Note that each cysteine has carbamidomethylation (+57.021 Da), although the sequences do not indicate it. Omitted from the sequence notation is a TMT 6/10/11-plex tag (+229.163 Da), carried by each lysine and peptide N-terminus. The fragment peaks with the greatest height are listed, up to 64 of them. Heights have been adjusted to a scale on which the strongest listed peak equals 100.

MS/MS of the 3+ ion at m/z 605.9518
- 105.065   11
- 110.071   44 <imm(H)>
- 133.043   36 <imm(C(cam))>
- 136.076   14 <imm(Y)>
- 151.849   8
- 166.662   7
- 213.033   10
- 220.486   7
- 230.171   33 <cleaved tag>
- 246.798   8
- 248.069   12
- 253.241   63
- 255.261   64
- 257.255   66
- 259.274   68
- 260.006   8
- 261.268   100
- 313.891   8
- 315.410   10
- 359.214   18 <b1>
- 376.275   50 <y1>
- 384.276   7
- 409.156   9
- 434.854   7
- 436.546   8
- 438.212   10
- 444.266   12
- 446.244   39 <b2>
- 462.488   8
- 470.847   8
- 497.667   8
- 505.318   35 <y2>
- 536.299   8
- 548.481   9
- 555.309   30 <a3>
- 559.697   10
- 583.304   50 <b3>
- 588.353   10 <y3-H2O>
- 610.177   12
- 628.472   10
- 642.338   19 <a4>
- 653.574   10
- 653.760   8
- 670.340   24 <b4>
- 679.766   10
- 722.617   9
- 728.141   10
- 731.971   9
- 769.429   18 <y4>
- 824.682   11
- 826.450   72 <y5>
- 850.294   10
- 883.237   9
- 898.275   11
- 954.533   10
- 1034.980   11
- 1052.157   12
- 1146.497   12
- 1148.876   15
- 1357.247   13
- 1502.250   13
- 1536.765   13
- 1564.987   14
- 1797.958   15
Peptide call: ESHSCCGYTEK
How sure: 0.99
Alternative assignments: none
Chemical formula: C69[13C]8H120N18[15N]2O26S2
Precursor error: +0.1 ppm
Matched intensity: 38%
Backbone bonds with an ion: 8 of 10
Neutral mass: 1814.834 Da
Order taken from the database: Y8-T9

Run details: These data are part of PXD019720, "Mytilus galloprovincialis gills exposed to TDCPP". The sample comes from Mytilus galloprovincialis. enzyme=trypsin. Mass spectrometer used: LTQ Orbitrap Elite.